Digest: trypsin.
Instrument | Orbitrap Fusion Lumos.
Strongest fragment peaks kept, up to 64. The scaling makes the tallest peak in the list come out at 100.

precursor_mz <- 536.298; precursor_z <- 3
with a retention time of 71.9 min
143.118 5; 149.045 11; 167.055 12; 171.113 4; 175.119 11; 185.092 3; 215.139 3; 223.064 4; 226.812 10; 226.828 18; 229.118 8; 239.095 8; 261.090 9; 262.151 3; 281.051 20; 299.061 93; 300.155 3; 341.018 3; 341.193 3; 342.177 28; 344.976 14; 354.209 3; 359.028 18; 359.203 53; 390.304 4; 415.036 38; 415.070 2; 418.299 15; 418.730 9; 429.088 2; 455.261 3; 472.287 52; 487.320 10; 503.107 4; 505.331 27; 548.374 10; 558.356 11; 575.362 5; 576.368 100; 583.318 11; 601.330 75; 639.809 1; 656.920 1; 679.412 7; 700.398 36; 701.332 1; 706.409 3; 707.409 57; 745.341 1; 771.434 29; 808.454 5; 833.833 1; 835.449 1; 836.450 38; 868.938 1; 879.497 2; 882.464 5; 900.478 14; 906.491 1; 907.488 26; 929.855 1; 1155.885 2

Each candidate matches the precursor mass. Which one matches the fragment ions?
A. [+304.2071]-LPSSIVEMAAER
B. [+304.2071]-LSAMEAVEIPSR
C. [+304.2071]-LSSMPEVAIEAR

B, namely [+304.2071]-LSAMEAVEIPSR.

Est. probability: 0.99
Peak identities: [(576.368, "b3"), (601.330, "y5"), (707.409, "b4"), (359.203, "y3"), (472.287, "y4"), (836.450, "b5"), (700.398, "y6"), (771.434, "y7"), (342.177, "y3-NH3"), (505.331, "b2"), (907.488, "b6"), (418.299, "b1"), (900.478, "y8"), (175.119, "y1"), (583.318, "y5-H2O"), (558.356, "b3-H2O"), (487.320, "b2-H2O"), (548.374, "a3"), (261.090, "int. ME"), (229.118, "int. VE"), (679.412, "a4"), (882.464, "y8-H2O"), (808.454, "a5"), (143.118, "int. AV-CO"), (390.304, "a1"), (171.113, "int. AV"), (262.151, "y2"), (300.155, "int. EAV"), (341.193, "y3-H2O"), (455.261, "y4-NH3"), (185.092, "int. PS"), (879.497, "a6")]